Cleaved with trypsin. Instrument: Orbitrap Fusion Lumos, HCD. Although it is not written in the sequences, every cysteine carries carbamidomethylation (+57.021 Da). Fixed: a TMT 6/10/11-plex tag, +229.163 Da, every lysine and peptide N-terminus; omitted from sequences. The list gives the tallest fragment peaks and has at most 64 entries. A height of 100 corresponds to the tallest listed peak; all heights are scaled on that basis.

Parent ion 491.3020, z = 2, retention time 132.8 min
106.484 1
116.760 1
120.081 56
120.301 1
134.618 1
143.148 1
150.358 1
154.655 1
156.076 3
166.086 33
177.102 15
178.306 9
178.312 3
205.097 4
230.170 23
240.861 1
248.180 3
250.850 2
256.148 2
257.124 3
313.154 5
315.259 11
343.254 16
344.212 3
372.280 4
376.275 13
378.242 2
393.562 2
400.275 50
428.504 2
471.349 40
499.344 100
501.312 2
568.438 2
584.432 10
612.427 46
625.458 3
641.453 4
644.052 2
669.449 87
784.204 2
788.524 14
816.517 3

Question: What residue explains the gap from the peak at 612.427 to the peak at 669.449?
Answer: Observed difference: 57.022. Matching residue: glycine (G). Residue mass: 57.021.

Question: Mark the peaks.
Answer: imm(F) at 120.081 | y1 at 166.086 | int GF-CO at 177.102 | int GF at 205.097 | intact tag at 230.170 | y2 at 313.154 | a1 at 315.259 | b1 at 343.254 | a2 at 372.280 | b2 at 400.275 | a3 at 471.349 | b3 at 499.344 | a4 at 584.432 | b4 at 612.427 | a5 at 641.453 | b5 at 669.449 | a6 at 788.524 | b6 at 816.517

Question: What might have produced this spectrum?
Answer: LGVLGFF (very high, 98%)